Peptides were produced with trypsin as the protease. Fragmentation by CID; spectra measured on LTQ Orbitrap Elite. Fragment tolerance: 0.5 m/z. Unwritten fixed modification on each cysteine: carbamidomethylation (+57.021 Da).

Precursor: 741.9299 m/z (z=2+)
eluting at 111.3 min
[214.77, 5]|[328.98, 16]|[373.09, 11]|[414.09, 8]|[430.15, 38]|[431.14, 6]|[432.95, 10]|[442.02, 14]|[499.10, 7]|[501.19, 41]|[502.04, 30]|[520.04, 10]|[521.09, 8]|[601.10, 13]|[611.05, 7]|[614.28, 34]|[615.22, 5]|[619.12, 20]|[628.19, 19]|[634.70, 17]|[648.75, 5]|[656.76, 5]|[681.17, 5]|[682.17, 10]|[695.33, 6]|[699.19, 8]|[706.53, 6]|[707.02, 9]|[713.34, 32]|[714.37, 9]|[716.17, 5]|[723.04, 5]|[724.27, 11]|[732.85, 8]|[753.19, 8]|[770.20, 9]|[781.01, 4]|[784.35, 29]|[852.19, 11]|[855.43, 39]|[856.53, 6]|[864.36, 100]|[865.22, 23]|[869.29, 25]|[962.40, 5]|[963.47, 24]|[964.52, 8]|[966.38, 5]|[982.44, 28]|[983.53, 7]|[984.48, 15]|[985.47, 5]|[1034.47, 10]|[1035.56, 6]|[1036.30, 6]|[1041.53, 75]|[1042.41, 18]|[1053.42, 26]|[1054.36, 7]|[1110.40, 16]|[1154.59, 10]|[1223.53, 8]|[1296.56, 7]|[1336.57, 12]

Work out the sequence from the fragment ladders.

For the precursor at m/z 741.9299 in charge state 2+, the neutral mass is 1481.845 Da.

Stepping through the y ions from the C-terminus, beginning from water plus a proton (19.018):
y(n) 373.09: +354.07 = a stretch of undetermined residues
y(n) 430.15: +57.06 = G
y(n) 501.19: +71.04 = A
y(n) 614.28: +113.09 = L/I
y(n) 713.34: +99.06 = V
y(n) 784.35: +71.01 = A
y(n) 855.43: +71.08 = A
y(n) 984.48: +129.05 = E
y(n) 1041.53: +57.05 = G
y(n) 1154.59: +113.06 = L/I
Subtracting the last y ion from MH+: 328.26 = a stretch of undetermined residues

b fragments, read from the N-terminus, starting with one proton (1.007):
b(n) 328.98: +327.97 = a stretch of undetermined residues
b(n) 442.02: +113.04 = L/I
b(n) 499.10: +57.08 = G
b(n) 628.19: +129.09 = E
b(n) 699.19: +71.00 = A
b(n) 770.20: +71.01 = A
b(n) 869.29: +99.09 = V
b(n) 982.44: +113.15 = L/I
b(n) 1053.42: +70.98 = A
b(n) 1110.40: +56.98 = G
b(n) 1223.53: +113.13 = L/I
b(n) 1336.57: +113.04 = L/I
The whole peptide (MH+ - H2O) lies 128.27 above the last b ion, matching K/Q

Result: [gap 327.97]LGEAAVLAGLL(K/Q), incomplete where a mass is shown. Leu and Ile weigh the same, so both are written L.

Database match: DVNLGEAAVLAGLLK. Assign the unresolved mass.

Gap 327.97 -> DVN (328.138)
The peptide's calculated mass is 1481.845 Da.

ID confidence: high, 99%
Peak assignments: [(1041.53, "y11"), (501.19, "y5"), (855.43, "y9"), (430.15, "y4"), (614.28, "y6"), (713.34, "y7"), (784.35, "y8"), (982.44, "b10"), (1053.42, "b11"), (869.29, "b9"), (628.19, "b6"), (1042.41, "y11 isotope"), (634.70, "y13++"), (328.98, "b3"), (1110.40, "b12"), (984.48, "y10"), (442.02, "b4"), (1336.57, "b14"), (852.19, "b9-NH3"), (373.09, "y3"), (1154.59, "y12"), (682.17, "b7-NH3"), (770.20, "b8"), (714.37, "y7 isotope"), (1223.53, "b13"), (699.19, "b7"), (732.85, "p-H2O++"), (753.19, "b8-NH3"), (414.09, "a4"), (983.53, "b10 isotope"), (1054.36, "b11 isotope"), (499.10, "b5"), (611.05, "b6-NH3"), (1036.30, "b11-NH3"), (856.53, "y9 isotope"), (431.14, "y4 isotope"), (695.33, "y7-H2O"), (966.38, "y10-H2O"), (615.22, "y6 isotope"), (985.47, "y10 isotope"), (681.17, "b7-H2O")]